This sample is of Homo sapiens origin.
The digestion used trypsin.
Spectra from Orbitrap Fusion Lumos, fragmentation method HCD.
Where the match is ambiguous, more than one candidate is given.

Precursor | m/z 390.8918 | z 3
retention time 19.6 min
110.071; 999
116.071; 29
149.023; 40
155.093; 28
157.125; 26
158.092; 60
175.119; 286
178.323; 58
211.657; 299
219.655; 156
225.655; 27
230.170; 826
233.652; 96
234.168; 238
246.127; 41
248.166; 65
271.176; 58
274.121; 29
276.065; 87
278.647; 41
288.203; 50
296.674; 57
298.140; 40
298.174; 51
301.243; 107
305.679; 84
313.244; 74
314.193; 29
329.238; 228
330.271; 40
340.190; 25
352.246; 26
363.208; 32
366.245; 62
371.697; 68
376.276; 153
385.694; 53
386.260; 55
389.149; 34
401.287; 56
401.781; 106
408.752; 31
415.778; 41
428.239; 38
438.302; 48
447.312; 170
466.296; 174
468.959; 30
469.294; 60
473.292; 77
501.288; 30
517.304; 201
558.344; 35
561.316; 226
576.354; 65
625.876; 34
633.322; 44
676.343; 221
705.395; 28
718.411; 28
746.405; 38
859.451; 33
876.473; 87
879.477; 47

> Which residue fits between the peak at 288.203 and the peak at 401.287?
Delta = 113.084; match: leucine or isoleucine (L/I) (residue mass 113.084).

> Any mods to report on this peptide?
Yes, the peptide carries a TMT 6/10/11-plex tag on K2 and carbamidomethylation on C4.

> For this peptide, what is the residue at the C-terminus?
Arginine, R.

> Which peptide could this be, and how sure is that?
HK[TMT6plex]DC[Carbamidomethyl]LLR
Certainty: 0.99

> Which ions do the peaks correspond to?
175.12: y1 | 288.20: y2 | 401.29: y3 | 561.32: y4 | 676.34: y5 | 517.30: y6(2+) | 248.17: b2(2+) | 305.68: b3(2+) | 385.69: b4(2+) | 158.09: y1-NH3 | 271.18: y2-NH3 | 296.67: b3-H2O(2+) | 389.15: internal DC[Carbamidomethyl]L | 633.32: internal K[TMT6plex]DC[Carbamidomethyl] | 746.41: internal K[TMT6plex]DC[Carbamidomethyl]L | 110.07: imm H | 230.17: intact tag

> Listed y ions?
y1, y2, y3, y4, y5 and y6.